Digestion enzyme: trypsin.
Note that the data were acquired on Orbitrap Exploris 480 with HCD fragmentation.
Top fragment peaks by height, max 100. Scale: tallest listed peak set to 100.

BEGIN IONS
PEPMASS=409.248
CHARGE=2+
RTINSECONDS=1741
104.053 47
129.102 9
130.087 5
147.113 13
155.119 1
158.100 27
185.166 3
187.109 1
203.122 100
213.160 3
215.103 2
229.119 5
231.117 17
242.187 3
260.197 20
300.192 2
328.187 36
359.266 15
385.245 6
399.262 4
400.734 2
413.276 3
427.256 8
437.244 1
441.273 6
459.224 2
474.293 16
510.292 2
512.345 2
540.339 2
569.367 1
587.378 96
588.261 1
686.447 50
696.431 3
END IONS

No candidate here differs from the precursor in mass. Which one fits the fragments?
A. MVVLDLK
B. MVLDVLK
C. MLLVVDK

B

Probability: 99%
Ion assignments: 104.053 (imm M); 129.102 (y1-H2O); 130.087 (y1-NH3); 147.113 (y1); 185.166 (internal VL-CO); 187.109 (internal DV-CO); 203.122 (a2); 213.160 (internal VL); 215.103 (internal DV); 229.119 (internal LD); 231.117 (b2); 242.187 (y2-H2O); 260.197 (y2); 328.187 (internal VLD); 359.266 (y3); 400.734 (p-NH3++); 427.256 (internal VLDV); 441.273 (internal LDVL); 459.224 (b4); 474.293 (y4); 569.367 (y5-H2O); 587.378 (y5); 686.447 (y6)